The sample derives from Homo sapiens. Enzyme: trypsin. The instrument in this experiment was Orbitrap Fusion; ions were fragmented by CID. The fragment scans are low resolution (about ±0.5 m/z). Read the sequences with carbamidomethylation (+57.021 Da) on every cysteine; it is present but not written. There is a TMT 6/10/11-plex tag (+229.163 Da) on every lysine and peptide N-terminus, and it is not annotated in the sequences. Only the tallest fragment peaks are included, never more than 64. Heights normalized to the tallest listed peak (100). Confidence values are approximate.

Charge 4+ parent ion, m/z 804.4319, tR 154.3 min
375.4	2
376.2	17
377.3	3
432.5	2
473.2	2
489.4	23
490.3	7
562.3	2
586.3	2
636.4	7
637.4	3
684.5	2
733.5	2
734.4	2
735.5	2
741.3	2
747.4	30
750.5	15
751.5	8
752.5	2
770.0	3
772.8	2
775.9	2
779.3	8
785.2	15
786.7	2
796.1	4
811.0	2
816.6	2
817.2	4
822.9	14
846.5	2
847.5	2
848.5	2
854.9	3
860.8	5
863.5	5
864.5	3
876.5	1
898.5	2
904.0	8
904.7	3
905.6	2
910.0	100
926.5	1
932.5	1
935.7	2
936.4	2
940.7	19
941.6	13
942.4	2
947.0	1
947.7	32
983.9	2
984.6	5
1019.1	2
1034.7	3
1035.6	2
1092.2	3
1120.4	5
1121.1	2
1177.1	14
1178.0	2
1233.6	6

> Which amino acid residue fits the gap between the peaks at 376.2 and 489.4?
The spacing of 113.2 matches leucine or isoleucine (L/I), whose residue mass is 113.1.

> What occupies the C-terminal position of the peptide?
K (lysine).

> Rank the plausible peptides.
IEPELDGSAQVTSHDASTNGLINFIK [confident]

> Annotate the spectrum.
y2	489.4
b16 2+	940.7
y1	376.2
y4	750.5
b21 2+	1177.1
b13 2+	779.3
y4 M+1	751.5
y2 M+1	490.3
y3	636.4
y5	863.5
y1 M+1	377.3
y3 M+1	637.4
b13-H2O 2+	770.0
b18 2+	1034.7
b14 2+	847.5
a6	898.5
y4-NH3	733.5

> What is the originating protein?
Glucose-6-phosphate isomerase (GPI, P06744), residues 525 to 550.

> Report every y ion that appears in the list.
y1, y2, y3, y4 and y5.

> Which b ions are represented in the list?
b13, b14, b16, b18 and b21.

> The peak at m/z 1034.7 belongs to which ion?
The peak at m/z 1034.7 belongs to b18 2+, i.e. the first 18 residues (IEPELDGSAQVTSHDAST), charge 2+.